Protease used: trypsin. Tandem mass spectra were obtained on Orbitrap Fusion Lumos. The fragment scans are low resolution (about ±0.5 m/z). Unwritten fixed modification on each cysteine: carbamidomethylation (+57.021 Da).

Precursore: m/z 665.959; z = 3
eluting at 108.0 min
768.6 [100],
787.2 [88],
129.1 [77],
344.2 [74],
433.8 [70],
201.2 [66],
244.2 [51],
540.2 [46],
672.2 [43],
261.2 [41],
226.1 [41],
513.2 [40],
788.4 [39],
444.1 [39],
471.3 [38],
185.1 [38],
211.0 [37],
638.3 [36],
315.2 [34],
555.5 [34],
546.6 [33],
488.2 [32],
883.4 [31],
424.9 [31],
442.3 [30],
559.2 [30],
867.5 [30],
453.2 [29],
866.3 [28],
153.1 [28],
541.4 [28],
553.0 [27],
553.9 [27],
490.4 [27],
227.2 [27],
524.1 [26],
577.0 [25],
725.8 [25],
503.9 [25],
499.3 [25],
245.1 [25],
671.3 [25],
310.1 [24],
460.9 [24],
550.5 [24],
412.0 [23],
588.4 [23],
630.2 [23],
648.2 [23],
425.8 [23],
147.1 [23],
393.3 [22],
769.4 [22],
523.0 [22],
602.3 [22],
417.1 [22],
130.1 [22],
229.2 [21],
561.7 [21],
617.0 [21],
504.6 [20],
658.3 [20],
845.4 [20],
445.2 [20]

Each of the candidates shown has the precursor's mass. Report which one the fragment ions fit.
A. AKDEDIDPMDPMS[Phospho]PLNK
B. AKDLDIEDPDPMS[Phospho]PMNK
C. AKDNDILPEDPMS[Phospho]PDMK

A
The b and y ion matches total 13 for A, 8 for B and 7 for C.

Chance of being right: 99%
Ion assignments: 787.2 b7, 129.1 y1-H2O, 433.8 y7 2+ or b8-H2O 2+, 540.2 y5-H3PO4, 672.2 b6, 261.2 y2, 788.4 b7 M+1, 444.1 b4, 471.3 y4, 638.3 y5, 315.2 b3, 559.2 b5, 453.2 y4-H2O, 866.3 y7, 499.3 b9-H2O 2+, 671.3 y6-H3PO4, 147.1 y1